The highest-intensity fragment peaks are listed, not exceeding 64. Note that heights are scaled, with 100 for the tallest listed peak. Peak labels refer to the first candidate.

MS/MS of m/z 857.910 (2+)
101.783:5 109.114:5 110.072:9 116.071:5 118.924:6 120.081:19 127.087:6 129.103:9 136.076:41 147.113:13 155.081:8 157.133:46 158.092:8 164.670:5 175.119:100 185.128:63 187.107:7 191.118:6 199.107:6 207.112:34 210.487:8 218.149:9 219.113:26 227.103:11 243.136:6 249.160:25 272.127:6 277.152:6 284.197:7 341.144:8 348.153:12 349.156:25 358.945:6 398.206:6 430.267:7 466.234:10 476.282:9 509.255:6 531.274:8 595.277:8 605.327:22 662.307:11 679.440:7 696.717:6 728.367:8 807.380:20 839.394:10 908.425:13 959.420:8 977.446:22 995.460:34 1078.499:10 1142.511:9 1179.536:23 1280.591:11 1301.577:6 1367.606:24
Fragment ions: 175.119 is y1 | 185.128 is b2 | 157.133 is a2 | 995.460 is b10 | 977.446 is b10-18 | 605.327 is y5 | 807.380 is b8 | 908.425 is b9 | 1280.591 is y12-64 | 1078.499 is y10-64 | 1142.511 is y10 | 476.282 is y4 | 158.092 is y1-17 | 284.197 is b3 | 187.107 is internal-VS
Hits:
* ALVSTTM[Oxidation]STSDESTLR	high
Molecular formula: C68H119N19O30S | Intensity explained: 44% | Backbone bonds with an ion: 9 of 15 | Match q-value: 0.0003 | Protein's organism: Phaeodactylum tricornutum | Precursor neutral mass: 1713.805 Da | Stretches of unproven order: A1-L2, S4-T6, M7-S8, S13-L15

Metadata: The sample was sourced from Phaeodactylum tricornutum. Conditions of this sample: strain: Pt1 CCMP2561; material: cells; time: 7 days. Digestion was done with trypsin. Spectra were recorded on Q Exactive HF using HCD fragmentation.